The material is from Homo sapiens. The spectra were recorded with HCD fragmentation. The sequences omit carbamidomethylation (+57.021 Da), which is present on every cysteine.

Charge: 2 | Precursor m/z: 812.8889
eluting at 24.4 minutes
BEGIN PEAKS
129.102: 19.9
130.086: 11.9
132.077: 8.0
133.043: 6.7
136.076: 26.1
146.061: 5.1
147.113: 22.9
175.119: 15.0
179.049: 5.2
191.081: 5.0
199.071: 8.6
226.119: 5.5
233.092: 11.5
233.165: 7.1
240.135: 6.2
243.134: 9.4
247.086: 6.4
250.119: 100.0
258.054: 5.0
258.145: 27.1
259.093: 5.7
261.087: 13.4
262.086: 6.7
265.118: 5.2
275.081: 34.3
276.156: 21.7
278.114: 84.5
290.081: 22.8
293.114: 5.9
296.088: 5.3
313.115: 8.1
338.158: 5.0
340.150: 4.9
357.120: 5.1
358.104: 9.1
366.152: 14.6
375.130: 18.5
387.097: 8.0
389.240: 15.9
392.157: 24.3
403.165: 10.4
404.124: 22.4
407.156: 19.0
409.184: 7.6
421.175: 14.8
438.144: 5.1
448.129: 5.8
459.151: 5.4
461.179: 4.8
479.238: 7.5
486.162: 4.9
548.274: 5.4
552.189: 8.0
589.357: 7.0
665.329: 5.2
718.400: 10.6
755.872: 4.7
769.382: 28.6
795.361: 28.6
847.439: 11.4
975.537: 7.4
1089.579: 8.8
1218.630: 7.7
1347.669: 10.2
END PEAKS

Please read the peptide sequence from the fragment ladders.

A neutral mass of 1623.763 Da follows from the precursor at m/z 812.8889 with charge 2+.

y series, read from the C-terminus, beginning at water plus a proton (19.018):
y1 147.113: +128.095 = K
y2 276.156: +129.043 = E
y3 389.240: +113.084 = L/I
y5 589.357: +200.117 = a gap that may be L/I + S, or T + V (this step gives no order)
y6 718.400: +129.043 = E
y7 847.439: +129.039 = E
y8 975.537: +128.098 = K
y9 1089.579: +114.042 = N
y10 1218.630: +129.051 = E
y11 1347.669: +129.039 = E
Final y -> MH+: 277.10 = a gap that may be N + Y (this step gives no order)

Start at 1.007 (a proton) and follow the b series from the N-terminus:
b2 278.114: +277.107 = a gap that may be N + Y (this step gives no order)
b3 407.156: +129.042 = E

That gives <gap 277.107>EENKEE<gap 200.117>LEK; these steps do not settle the rest. Leu and Ile weigh the same, so both are written L.

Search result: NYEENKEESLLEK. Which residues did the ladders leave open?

The gap of 277.107 is NY, calculated 277.106.
The gap of 200.117 is SL, calculated 200.116.
The whole peptide comes to 1623.763 Da, against 1623.763 measured.

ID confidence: near certain, 99%
Annotated peaks: 147.113 is y1; 276.156 is y2; 389.240 is y3; 589.357 is y5; 718.400 is y6; 847.439 is y7; 975.537 is y8; 1089.579 is y9; 1218.630 is y10; 1347.669 is y11; 755.872 is y12²⁺; 278.114 is b2; 407.156 is b3; 129.102 is y1-H2O; 130.086 is y1-NH3; 258.145 is y2-H2O; 665.329 is y11-H2O²⁺; 261.087 is b2-NH3; 250.119 is a2; 243.134 is internal LE; 259.093 is internal EE; 265.118 is internal YE-CO; 293.114 is internal YE; 136.076 is Imm-Y